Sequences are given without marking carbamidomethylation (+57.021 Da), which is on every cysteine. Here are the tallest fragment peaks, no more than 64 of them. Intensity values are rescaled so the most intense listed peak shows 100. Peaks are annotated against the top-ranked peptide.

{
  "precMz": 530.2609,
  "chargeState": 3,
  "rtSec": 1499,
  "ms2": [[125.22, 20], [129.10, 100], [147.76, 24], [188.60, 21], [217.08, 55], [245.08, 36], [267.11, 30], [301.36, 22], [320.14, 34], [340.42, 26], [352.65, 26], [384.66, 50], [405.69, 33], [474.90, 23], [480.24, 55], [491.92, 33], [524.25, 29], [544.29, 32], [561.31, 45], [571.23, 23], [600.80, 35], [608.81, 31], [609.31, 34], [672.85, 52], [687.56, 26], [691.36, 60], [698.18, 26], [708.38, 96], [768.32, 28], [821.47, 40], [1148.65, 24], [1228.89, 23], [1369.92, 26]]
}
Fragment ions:
561.31,y5
708.38,y6
821.47,y7
544.29,y9²⁺
608.81,y10²⁺
672.85,y11²⁺
491.92,y12³⁺
245.08,b2
320.14,b5²⁺
768.32,b6
384.66,b6²⁺
691.36,y6-NH3
217.08,a2
267.11,int. EH
524.25,int. EKEH
609.31,y10²⁺ M+1
Top hit: DEKEHEIFKRSGN
Probability correct: 0.99
Mods: none | Mass error: -2.1 ppm | Source protein: DnaJ homolog subfamily A member 1 (LOC113500490, A0A7E5W8U8) | Position in protein: 250-262

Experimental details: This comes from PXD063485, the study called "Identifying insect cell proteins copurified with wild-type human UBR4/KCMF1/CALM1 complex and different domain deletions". The origin of the sample is Trichoplusia ni. Experimental condition: strain: High Five cells; material: purified recombinant human UBR4/KCMF1/CALM1 complex with copurified insect proteins; extract: HisTrap affinity and size-exclusion purification. Proteolysis was carried out with Asp-N. MS instrument: Orbitrap Exploris 480 | fragmentation: HCD.